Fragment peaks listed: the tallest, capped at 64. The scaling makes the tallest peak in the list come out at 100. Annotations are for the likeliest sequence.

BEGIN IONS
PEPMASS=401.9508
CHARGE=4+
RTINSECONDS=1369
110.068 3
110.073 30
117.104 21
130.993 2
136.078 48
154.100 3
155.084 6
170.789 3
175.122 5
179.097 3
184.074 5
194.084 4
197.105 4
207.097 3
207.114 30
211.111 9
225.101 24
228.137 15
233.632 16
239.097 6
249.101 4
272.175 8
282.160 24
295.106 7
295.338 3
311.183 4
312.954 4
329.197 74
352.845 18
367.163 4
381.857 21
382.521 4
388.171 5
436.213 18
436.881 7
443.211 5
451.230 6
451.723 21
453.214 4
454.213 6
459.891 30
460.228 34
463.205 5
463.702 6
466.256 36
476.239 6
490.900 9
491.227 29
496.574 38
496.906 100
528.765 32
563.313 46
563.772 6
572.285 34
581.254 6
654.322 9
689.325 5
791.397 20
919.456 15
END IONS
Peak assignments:
m/z 175.122: y1 +R
m/z 272.175: y2 +P
m/z 329.197: y3 +G
m/z 466.256: y4 +H
m/z 233.632: y4++
m/z 563.313: y5 +P
m/z 282.160: y5++
m/z 791.397: y7 +NN
m/z 919.456: y8 +Q
m/z 460.228: y8++
m/z 528.765: y9++ +H
m/z 352.845: y9+++
m/z 572.285: y10++ +S
m/z 381.857: y10+++
m/z 436.213: y11+++ +Y
m/z 689.325: y12++ +A
m/z 459.891: y12+++
m/z 228.137: b2 +VQ
m/z 451.723: y8-NH3++
m/z 563.772: y10-NH3++
m/z 211.111: b2-NH3
m/z 155.084: int. GP
m/z 197.105: int. SH-CO
m/z 225.101: int. SH
m/z 454.213: int. QNNP
m/z 110.073: H immonium
m/z 136.078: Y immonium
Interpretation: VQAYSHQNNPHGPR
Match probability: 99%
Chemical formula: C68H101N25O21
Monoisotopic mass: 1603.7604 Da
Matched intensity: 63%
Bond coverage: 11 of 13
From protein: Gap junction gamma-1 protein (GJC1, P36383)
Taxon: Homo sapiens
Neutral mass: 1603.774 Da
Residues the ladder does not order: V1-Q2

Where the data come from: Sampled organism(s): Homo sapiens. Fragmentation by HCD.